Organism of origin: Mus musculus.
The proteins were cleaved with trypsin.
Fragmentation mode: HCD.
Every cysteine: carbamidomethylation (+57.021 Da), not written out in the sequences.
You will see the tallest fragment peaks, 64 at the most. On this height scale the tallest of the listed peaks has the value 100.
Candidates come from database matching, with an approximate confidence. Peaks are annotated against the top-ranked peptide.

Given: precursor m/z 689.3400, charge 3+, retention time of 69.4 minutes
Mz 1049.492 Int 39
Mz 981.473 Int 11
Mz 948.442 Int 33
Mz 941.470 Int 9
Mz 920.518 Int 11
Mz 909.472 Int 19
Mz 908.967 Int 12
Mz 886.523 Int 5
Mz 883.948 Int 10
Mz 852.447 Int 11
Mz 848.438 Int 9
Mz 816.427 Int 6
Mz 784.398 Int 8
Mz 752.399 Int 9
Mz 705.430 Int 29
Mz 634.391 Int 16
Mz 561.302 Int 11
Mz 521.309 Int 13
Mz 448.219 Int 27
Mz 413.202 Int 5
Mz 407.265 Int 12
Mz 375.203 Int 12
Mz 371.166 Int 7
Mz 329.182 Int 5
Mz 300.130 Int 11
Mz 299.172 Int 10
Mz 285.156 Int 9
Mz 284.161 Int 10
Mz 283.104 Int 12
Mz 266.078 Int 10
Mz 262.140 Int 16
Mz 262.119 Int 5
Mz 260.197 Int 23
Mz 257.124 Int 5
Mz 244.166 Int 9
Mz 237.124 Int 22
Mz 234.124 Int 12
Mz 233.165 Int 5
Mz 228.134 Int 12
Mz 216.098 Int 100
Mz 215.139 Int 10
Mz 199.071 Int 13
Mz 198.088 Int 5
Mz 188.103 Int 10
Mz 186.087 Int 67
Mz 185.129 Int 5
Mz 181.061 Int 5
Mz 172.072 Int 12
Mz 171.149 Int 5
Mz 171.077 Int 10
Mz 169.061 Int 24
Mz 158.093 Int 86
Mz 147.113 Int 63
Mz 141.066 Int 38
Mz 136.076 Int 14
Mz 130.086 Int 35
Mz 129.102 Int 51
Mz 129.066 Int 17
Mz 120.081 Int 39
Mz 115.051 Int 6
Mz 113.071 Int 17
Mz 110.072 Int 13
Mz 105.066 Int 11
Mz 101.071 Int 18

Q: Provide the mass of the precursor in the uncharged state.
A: 2064.998 Da [(m/z − 1.00728) × 3].

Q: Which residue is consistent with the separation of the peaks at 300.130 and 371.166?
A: The interval measures 71.036 and matches alanine (A), residue mass 71.037.

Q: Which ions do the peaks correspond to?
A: {"imm Q": 101.07, "imm F": 120.08, "int(GA)": 129.07, "y1-H2O": 129.10, "y1-NH3": 130.09, "y1": 147.11, "a2": 158.09, "b2-NH3": 169.06, "int(AL)": 185.13, "b2": 186.09, "int(SQ-CO)": 188.10, "int(SQ-H2O)": 198.09, "int(SQ)": 216.10, "int(LN)": 228.13, "int(NF-CO)": 234.12, "int(ANA)": 257.12, "y2": 260.20, "int(NF)": 262.12, "b3-NH3": 283.10, "int(ALN)": 299.17, "b3": 300.13, "b4": 371.17, "int(LNF)": 375.20, "y3": 407.27, "y4": 521.31, "y5": 634.39, "y6": 705.43, "y14-CH4SO++": 752.40, "y14++": 784.40, "y16++": 883.95, "y8": 920.52}

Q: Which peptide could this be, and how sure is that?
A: NANAQERSGAM(+15.99)SQALNFIK
Estimated probability: 99%

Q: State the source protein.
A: Villin-1 (Vil1, Q62468), residues 302 to 320.

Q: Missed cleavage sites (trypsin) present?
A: missed=1; after R7.

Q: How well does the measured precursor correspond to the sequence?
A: Theoretical m/z 689.3410; mass error -1.4 ppm.

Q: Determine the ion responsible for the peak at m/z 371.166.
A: Peak m/z 371.166 -> b4: the first 4 residues (NANA), charge 1+.